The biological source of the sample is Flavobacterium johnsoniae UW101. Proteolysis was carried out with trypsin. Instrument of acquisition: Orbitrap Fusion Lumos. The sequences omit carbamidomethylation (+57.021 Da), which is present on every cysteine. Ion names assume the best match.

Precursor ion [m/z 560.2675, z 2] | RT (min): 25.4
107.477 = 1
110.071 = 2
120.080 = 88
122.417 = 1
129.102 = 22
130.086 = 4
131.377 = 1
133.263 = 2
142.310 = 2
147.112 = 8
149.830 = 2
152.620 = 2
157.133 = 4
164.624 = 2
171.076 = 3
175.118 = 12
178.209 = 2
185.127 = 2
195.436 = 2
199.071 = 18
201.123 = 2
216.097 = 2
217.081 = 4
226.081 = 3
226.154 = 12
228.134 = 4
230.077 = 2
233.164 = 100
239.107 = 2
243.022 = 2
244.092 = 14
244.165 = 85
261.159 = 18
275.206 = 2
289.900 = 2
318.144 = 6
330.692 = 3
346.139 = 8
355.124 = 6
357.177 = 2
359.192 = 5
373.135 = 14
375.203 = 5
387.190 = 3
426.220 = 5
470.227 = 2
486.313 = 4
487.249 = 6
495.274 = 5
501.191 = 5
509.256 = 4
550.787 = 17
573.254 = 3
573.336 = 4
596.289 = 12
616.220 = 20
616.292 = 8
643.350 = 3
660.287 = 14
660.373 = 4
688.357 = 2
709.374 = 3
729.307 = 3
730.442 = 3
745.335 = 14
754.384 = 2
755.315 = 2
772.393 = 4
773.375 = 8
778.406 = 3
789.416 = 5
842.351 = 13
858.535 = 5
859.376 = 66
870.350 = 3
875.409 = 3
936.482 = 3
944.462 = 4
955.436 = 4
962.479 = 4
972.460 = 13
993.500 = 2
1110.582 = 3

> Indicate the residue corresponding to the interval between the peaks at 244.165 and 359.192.
The distance between the peaks is 115.027, which fits the residue mass of aspartate (D), 115.027.

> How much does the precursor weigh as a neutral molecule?
1118.520 Da, which is the difference m/z − 1.00728 multiplied by 2.

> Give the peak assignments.
147.112 [y1], 244.165 [y2], 359.192 [y3], 487.249 [y4], 616.292 [y5], 745.335 [y6], 859.376 [y7], 972.460 [y8], 261.159 [b2], 375.203 [b3], 129.102 [y1-H2O], 130.086 [y1-NH3], 226.154 [y2-H2O], 470.227 [y4-NH3], 842.351 [y7-NH3], 955.436 [y8-NH3], 233.164 [a2], 216.097 [internal NE-CO], 226.081 [internal NE-H2O], 228.134 [internal LN], 244.092 [internal NE], 355.124 [internal NEE-H2O], 357.177 [internal LNE], 373.135 [internal NEE], 501.191 [internal NEEQ], 120.080 [immonium F]

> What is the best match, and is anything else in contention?
FLNEEQDPK
Confidence in the match: 99%

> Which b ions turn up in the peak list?
b2 and b3.

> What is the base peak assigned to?
m/z 233.164 is assigned as a2, that is, the first 2 residues (FL), charge 1+, minus CO.